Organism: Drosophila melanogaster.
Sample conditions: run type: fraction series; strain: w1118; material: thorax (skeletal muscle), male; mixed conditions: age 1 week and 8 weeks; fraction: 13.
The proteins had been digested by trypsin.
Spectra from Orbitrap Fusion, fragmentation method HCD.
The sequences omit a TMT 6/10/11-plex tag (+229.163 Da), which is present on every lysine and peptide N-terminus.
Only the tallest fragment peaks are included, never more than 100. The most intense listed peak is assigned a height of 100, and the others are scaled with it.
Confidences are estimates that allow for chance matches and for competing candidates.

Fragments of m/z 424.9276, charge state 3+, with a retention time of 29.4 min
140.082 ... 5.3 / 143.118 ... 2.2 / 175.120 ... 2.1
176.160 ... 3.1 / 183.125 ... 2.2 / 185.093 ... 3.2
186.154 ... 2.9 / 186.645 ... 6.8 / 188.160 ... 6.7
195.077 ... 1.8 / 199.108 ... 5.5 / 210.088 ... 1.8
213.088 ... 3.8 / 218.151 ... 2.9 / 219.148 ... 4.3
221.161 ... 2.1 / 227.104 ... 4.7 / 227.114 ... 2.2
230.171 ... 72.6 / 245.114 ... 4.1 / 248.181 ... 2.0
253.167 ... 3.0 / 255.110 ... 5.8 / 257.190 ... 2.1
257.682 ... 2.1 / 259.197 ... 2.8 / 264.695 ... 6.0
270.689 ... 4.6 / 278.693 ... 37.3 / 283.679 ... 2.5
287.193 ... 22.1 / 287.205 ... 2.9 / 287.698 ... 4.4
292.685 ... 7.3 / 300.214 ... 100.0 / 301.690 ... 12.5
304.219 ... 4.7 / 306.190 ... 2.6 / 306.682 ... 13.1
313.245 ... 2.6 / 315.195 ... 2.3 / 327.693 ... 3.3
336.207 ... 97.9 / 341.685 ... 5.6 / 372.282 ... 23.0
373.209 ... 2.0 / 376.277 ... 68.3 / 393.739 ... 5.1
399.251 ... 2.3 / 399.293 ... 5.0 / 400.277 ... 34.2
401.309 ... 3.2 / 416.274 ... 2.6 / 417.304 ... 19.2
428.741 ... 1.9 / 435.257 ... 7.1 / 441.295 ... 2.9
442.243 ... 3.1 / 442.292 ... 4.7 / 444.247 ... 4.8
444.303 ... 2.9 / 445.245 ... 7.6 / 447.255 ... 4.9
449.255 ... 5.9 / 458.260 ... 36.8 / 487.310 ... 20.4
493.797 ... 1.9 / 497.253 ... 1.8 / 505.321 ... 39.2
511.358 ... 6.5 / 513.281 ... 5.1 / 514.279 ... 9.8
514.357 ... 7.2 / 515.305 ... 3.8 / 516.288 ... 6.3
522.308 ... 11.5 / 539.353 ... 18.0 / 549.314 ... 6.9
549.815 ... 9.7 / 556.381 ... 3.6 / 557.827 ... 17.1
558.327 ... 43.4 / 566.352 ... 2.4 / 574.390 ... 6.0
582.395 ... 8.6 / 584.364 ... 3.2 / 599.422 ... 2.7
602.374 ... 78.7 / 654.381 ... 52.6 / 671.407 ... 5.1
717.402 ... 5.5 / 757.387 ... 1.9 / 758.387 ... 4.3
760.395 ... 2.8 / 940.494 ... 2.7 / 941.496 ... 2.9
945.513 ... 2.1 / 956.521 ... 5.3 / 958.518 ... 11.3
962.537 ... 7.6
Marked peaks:
* 185.093 = int. DP-CO
* 199.108 = int. PE-CO
* 213.088 = int. DP
* 227.104 = int. PE
* 230.171 = tag ion
* 253.167 = y2 2+
* 259.197 = a1
* 278.693 = b3 2+
* 287.193 = b1
* 292.685 = y3-H2O 2+
* 301.690 = y3 2+
* 327.693 = b4-NH3 2+
* 336.207 = b4 2+
* 372.282 = a2
* 376.277 = y1
* 400.277 = b2
* 428.741 = y5-NH3 2+
* 449.255 = b6 2+
* 487.310 = y2-H2O
* 493.797 = y6 2+
* 505.321 = y2
* 539.353 = b3-NH3
* 556.381 = b3
* 584.364 = y3-H2O
* 602.374 = y3
* 654.381 = b4-NH3
* 671.407 = b4
* 717.402 = y4
Interpretation: GIRDPEK, likely
Measured neutral mass: 1271.761 Da